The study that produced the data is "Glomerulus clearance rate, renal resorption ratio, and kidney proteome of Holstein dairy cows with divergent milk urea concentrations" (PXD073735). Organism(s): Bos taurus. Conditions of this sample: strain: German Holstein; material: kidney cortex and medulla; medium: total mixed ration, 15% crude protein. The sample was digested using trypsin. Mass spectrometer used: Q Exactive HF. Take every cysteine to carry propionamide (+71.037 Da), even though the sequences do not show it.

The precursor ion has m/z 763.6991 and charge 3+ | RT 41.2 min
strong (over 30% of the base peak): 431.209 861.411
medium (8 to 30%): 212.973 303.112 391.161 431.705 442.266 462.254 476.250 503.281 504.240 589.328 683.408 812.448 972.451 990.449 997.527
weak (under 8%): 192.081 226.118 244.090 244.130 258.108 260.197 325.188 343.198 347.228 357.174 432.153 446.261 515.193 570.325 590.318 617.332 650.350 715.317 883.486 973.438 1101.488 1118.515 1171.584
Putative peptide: DKVVQLEANCQEPCQDTVK (almost certain)
Calculated mass: 2288.0777 Da
Precursor mass error: -1.0 ppm
Bond coverage: 14 of 18
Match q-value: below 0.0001
Observed mass: 2288.075 Da
Ion assignments:
b2-H2O	226.118
b2	244.130
internal-QE	258.108
internal-CQ	303.112
b3-H2O	325.188
b3	343.198
y3	347.228
y7++	431.209
internal-CQE	432.153
b4	442.266
y4	462.254
internal-PCQD	515.193
b5	570.325
y5	590.318
b6	683.408
b7	812.448
y7	861.411
b8	883.486
y8-H2O	972.451
y8-NH3	973.438
y8	990.449
b9	997.527
y9-NH3	1101.488
y9	1118.515
b10	1171.584